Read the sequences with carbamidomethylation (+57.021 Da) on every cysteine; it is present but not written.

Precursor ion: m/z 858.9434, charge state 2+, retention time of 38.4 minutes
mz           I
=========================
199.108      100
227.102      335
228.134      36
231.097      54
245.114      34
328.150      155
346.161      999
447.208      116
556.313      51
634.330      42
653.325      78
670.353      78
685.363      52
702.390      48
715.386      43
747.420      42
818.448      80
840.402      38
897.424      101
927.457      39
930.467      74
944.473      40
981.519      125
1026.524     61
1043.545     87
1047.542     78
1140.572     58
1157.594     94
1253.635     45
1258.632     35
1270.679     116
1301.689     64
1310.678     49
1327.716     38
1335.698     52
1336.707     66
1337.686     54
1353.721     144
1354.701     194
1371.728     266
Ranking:
* LGGVTQNPYLNLTPET, probability 0.99
Formula: C76H121N19O26
Source protein: Periplasmic oligopeptide-binding protein (oppA, A0A0D8FXN5)
Location: 606-621
Protein's organism: Ferrimicrobium acidiphilum
Termini: one end was not made by the enzyme
Peaks accounted for: 346.161 y3, 447.208 y4, 1047.542 y9, 228.134 b3, 556.313 b6, 670.353 b7, 930.467 b9, 1043.545 b10, 1157.594 b11, 1270.679 b12, 1371.728 b13, 231.097 y2-H2O, 328.150 y3-H2O, 653.325 b7-NH3, 1026.524 b10-NH3, 1140.572 b11-NH3, 1353.721 b13-H2O, 1354.701 b13-NH3, 199.108 TP internal, 227.102 PE internal

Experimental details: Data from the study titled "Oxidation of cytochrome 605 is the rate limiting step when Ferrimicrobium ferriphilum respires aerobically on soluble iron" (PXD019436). The sample derives from Ferrimicrobium acidiphilum DSM 19497. Recorded for this sample: strain: DSM 19497; material: cells. Digestion protease: trypsin. Acquisition details: instrument Orbitrap Fusion, fragmentation HCD.